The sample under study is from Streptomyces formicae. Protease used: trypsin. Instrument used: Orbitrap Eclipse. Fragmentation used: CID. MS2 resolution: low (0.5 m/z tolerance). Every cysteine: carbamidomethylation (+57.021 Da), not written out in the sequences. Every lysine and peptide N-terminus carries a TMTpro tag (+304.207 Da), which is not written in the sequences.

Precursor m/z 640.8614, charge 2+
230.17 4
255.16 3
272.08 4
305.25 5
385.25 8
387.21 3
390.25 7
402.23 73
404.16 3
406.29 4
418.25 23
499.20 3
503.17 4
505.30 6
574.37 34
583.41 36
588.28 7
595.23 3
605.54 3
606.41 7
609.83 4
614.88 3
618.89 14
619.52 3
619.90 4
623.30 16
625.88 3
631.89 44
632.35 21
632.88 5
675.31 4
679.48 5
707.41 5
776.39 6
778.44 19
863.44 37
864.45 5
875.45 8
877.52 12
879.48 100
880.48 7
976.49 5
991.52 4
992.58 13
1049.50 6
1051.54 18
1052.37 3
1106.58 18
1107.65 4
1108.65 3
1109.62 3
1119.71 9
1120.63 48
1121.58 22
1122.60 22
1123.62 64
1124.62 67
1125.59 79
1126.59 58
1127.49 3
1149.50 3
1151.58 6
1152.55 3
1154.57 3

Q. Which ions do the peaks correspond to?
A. y3 +LNR 402.23; y5 +GD 574.37; y6 +T 675.31; y7 +T 776.39; y8 +S 863.44; b1 +I 418.25; b2 +S 505.30; b3 +T 606.41; b4 +T 707.41; b6 +GD 879.48; b7 +L 992.58; b8 +N 1106.58; y2-17 272.08; y3-17 385.25; y4-18 499.20; a1 390.25; a4 679.48; parent-18^2 631.89; y8+i 864.45; b6+i 880.48; b8+i 1107.65

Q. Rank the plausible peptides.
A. ISTTGDLNR, near certain, 99%

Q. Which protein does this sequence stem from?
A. D-alanyl-D-alanine carboxypeptidase (KY5_2683c, A0A291Q7J8), residues 279 to 287.

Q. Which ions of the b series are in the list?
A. b1, b2, b3, b4, b6, b7 and b8.